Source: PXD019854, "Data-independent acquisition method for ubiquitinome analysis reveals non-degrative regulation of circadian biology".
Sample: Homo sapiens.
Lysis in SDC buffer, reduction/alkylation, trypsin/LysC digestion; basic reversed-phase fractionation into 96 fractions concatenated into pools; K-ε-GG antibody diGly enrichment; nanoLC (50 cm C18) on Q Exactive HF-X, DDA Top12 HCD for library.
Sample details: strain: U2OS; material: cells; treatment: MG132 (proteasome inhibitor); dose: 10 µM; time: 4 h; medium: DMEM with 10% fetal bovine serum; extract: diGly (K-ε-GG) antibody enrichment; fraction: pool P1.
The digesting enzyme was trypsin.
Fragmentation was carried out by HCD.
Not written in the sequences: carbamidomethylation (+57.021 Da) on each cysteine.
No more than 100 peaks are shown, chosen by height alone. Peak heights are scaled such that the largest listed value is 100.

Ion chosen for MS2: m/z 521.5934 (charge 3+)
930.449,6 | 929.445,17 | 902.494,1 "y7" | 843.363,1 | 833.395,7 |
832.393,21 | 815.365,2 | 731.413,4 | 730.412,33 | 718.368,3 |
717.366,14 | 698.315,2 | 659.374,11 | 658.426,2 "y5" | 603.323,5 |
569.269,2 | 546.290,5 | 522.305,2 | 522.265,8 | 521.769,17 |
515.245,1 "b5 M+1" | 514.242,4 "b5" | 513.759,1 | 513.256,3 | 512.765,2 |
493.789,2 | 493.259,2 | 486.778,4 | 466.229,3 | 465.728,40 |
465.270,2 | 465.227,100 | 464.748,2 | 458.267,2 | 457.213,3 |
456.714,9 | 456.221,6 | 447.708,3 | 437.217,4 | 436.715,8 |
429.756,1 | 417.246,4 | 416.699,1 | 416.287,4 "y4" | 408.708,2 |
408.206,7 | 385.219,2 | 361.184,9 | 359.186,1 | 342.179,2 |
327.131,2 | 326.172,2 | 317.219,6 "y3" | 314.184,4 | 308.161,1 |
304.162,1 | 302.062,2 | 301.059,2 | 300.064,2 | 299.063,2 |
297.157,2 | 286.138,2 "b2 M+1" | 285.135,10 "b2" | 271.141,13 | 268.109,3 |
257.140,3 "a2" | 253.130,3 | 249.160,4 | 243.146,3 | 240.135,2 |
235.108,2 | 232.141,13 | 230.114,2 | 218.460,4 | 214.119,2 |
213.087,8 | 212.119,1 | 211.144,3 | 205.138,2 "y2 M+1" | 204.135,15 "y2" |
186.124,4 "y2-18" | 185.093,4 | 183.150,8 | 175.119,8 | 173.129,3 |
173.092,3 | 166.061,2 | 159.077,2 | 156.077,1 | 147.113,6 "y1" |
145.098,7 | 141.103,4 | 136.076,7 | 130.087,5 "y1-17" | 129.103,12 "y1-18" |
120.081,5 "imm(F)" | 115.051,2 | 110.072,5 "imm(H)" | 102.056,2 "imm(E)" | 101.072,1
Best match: FHSAAM(+15.99)DEK(+114.04)VIGK (90%)
Theoretical neutral mass: 1561.7559 Da; Error: +1.6 ppm; Taxon: Homo sapiens; Observed mass: 1561.758 Da